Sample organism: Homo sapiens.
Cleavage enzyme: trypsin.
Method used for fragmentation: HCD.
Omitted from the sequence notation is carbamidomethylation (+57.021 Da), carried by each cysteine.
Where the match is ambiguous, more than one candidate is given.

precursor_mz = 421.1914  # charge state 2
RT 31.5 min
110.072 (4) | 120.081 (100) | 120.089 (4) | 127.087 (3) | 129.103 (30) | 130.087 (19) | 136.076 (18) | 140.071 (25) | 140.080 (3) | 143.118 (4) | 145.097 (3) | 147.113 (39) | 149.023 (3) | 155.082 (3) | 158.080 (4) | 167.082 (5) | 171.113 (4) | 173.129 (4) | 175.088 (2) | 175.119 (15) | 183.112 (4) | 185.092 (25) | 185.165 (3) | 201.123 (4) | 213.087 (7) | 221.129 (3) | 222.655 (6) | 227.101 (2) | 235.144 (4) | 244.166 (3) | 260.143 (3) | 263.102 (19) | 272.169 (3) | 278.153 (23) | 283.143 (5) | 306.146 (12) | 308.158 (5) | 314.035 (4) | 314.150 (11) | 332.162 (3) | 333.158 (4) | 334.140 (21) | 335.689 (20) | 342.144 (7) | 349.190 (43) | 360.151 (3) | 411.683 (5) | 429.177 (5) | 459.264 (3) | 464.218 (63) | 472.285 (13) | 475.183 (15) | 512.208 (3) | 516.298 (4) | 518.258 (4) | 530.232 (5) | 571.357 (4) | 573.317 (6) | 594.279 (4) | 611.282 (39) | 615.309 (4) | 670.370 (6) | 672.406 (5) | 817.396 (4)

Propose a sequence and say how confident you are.
ETFDAMK
Confidence: high, 99%

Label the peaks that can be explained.
147.113,y1 +K
278.153,y2 +M
349.190,y3 +A
464.218,y4 +D
611.282,y5 +F
306.146,y5^2
129.103,y1-H2O
130.087,y1-NH3
260.143,y2-H2O
332.162,y3-NH3
213.087,b2-H2O
360.151,b3-H2O
475.183,b4-H2O
263.102,FD internal
334.140,FDA internal
120.081,immonium F

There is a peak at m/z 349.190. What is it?
The ion y3 accounts for m/z 349.190: the last 3 residues (AMK), charge 1+.

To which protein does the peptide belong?
Cell cycle progression protein 1 (CCPG1, Q9ULG6), residues 491 to 497.